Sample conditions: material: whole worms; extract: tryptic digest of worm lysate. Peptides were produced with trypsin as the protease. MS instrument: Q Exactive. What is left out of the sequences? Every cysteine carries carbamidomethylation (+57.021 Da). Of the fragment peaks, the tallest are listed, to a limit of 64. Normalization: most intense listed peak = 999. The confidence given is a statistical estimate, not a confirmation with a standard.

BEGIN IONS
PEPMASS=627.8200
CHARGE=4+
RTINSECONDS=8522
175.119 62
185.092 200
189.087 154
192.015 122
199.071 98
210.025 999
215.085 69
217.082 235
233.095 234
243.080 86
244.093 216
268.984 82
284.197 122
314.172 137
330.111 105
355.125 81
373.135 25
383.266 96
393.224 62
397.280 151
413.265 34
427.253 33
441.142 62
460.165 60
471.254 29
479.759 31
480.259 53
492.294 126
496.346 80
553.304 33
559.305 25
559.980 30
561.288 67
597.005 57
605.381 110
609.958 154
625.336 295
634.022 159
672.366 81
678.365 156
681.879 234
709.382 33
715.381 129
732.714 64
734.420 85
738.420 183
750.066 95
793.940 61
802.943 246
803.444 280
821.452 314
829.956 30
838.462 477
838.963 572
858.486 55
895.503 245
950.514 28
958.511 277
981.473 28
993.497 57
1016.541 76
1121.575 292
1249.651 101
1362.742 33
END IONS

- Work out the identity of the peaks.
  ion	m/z
y1 +R	175.119
y3 +FA	393.224
y4 +V	492.294
y5 +I	605.381
y6 +E	734.420
y7 +S	821.452
y8 +H	958.511
y8^2+	479.759
y9 +Y	1121.575
y9^2+	561.288
y10^2+ +K	625.336
y11 +I	1362.742
y11^2+	681.879
y12^2+ +I	738.420
y13^2+ +E	802.943
y14^2+ +A	838.462
y14^3+	559.305
y15^3+ +L	597.005
y17^2+ +DQ	1016.541
y19^3+ +SE	750.066
y7-H2O	803.444
y13-H2O^2+	793.940
y14-NH3^2+	829.956
y16-NH3^2+	950.514
b2-H2O	243.080
b3-H2O	330.111
a2	233.095
int SE-CO	189.087
int SE-H2O	199.071
int SE	217.082
int DQ	244.093
int LAE	314.172
int EDQ-H2O	355.125
int EDQ	373.135
int LAEI	427.253
int SEDQ	460.165
y14^2+ isotope	838.963

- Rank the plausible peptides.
    EMSEDQLAEIIKYHSEIVFAR (prob. 0.99)

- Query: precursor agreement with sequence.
  Against the calculated m/z of 627.8164, the error is +5.7 ppm.